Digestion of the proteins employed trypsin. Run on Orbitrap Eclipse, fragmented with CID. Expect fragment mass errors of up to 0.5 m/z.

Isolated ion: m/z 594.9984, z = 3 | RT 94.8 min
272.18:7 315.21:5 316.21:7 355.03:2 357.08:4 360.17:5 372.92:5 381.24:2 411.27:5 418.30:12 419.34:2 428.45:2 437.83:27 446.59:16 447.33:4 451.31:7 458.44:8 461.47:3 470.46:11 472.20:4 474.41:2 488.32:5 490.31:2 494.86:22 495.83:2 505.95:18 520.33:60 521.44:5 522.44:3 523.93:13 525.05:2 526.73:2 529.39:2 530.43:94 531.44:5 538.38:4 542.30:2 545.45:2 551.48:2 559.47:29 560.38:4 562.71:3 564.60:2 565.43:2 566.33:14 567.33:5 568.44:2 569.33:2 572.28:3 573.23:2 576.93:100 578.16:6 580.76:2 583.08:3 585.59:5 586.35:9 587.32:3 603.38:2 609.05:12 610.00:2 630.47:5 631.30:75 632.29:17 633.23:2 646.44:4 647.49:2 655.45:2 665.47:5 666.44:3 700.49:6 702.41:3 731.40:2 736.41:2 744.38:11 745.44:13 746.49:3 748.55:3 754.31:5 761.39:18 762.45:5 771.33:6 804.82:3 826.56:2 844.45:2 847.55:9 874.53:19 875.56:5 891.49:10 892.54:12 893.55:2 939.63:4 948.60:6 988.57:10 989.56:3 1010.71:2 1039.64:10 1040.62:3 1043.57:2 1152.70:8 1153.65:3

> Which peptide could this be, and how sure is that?
* (tmtpro)-VLEVFFIPM(ox)DPR | high

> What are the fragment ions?
576.93: b7++, 631.30: y5, 874.53: b5-H2O, 632.29: y5 M+1, 745.44: b4, 892.54: b5, 744.38: y6, 1039.64: b6, 891.49: y7, 1152.70: b7, 272.18: y2, 875.56: b5-H2O M+1, 646.44: b3, 1040.62: b6 M+1, 746.49: b4 M+1, 1153.65: b7 M+1, 893.55: b5 M+1, 569.33: y9++, 647.49: b3 M+1

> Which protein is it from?
Ubiquitin carboxyl-terminal hydrolase 11 (USP11, P51784), residues 495 to 506.

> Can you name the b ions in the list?
b3, b4, b5, b6 and b7.

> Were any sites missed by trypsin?
The peptide contains none.